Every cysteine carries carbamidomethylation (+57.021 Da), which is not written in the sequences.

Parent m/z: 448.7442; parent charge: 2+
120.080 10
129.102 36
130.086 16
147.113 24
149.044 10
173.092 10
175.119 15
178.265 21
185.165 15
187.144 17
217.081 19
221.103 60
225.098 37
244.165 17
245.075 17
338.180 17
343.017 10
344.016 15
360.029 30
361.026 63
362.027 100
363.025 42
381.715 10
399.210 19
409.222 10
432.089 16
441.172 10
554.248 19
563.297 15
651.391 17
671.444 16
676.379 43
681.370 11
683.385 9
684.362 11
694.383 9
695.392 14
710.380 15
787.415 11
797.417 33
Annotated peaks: y1 147.113 | y2 244.165 | y6 710.380 | y7 797.417 | y7(2+) 399.210 | y1-H2O 129.102 | y1-NH3 130.086
Possible peptides:
#1 VSTDHLPK (90%)
Formula: C39H65N11O13
Calculated mass: 895.4763 Da
Precursor error: -2.8 ppm
Bond coverage: 4 of 7
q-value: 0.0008
Species: Mus musculus
Observed mass: 895.474 Da
Order not fixed by the main ion series: T3-L6

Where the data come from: Organism(s): Mus musculus. Recorded for this sample: material: testis; time: 4 weeks postnatal; extract: 80S ribosome (monosome) proteins. The proteins had been digested by trypsin. MS2 spectra: HCD, acquired on Orbitrap Fusion Lumos.